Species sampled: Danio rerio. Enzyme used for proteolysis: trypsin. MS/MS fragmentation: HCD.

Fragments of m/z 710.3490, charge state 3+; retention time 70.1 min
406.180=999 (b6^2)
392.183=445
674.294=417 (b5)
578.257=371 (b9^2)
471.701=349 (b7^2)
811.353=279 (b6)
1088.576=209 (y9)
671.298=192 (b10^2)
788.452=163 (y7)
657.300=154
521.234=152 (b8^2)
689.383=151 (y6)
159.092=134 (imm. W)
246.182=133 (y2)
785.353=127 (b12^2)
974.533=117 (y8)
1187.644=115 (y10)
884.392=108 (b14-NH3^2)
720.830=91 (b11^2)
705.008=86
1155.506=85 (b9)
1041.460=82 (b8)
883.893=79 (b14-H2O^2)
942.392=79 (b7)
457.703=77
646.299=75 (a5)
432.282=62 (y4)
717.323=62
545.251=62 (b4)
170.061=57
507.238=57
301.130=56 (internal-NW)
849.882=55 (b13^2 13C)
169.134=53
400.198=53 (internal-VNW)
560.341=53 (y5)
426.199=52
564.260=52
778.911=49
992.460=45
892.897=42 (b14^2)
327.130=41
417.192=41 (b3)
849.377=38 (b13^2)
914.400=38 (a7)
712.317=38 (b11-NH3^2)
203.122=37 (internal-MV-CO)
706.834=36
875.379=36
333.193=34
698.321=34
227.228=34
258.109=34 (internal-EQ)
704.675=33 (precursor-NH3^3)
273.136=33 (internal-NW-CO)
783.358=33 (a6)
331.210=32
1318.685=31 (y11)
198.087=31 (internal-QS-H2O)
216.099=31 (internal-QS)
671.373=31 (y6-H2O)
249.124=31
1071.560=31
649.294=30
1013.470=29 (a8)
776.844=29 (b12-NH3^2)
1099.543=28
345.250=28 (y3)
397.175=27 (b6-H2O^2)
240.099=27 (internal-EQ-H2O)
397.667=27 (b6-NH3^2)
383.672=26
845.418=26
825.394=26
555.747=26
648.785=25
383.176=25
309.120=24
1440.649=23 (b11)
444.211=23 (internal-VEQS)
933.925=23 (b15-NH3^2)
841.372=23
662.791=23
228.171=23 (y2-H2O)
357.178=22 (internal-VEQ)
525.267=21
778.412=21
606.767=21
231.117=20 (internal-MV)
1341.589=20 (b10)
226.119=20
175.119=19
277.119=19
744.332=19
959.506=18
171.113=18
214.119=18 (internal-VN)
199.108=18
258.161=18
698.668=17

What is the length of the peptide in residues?
The peptide is 17 residues long.

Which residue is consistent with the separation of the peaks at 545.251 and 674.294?
gap=129.043; residue=glutamate (E); residue mass=129.043

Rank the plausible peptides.
* RMEQEHMVNWVEQSVVK (confidence 99%)